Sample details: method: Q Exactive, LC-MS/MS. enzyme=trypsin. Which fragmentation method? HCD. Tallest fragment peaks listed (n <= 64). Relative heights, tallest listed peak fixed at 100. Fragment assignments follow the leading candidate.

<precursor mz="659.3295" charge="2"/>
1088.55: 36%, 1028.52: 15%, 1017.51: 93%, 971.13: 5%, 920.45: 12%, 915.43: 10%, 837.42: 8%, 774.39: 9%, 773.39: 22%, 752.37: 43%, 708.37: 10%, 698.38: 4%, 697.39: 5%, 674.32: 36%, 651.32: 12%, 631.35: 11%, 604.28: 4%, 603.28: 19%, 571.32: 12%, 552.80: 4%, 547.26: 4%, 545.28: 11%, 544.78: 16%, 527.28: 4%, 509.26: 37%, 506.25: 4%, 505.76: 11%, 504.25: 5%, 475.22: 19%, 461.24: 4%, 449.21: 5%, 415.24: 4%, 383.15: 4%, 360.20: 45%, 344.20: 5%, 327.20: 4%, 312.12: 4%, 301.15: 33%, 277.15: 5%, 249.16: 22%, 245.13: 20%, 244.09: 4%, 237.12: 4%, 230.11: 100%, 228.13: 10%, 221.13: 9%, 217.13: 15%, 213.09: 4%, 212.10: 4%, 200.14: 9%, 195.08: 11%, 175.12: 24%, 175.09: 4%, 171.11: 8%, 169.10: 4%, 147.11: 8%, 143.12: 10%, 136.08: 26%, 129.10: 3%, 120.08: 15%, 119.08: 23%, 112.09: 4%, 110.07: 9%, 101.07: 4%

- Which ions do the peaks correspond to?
  - y1, 175.12
- y3, 360.20
- y4, 475.22
- y5, 603.28
- y6, 674.32
- y7, 773.39
- y8, 920.45
- y9, 1017.51
- y9^2+, 509.26
- y10, 1088.55
- y10^2+, 544.78
- b2, 230.11
- b3, 301.15
- b5, 545.28
- b2-H2O, 212.10
- b2-NH3, 213.09
- internal VA-CO, 143.12
- internal AP, 169.10
- internal VA, 171.11
- internal PF-CO, 217.13
- internal QN(+0.98), 244.09
- internal PF, 245.13
- internal PFV, 344.20
- internal APFV, 415.24
- imm(Q), 101.07
- imm(R-NH3), 112.09
- imm(F), 120.08

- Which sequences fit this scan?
  TQAPFVAQN(+0.98)NAR (0.98)

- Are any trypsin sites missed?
  Missed sites: 0.

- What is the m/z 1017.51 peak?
  Ion: y9. m/z: 1017.51. Corresponds to the last 9 residues (PFVAQNNAR), charge 1+.

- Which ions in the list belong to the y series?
  y1, y3, y4, y5, y6, y7, y8, y9 and y10.

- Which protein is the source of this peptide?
  ATP-binding cassette sub-family C member 6 (ABCC6, O95255), residues 1142 to 1153.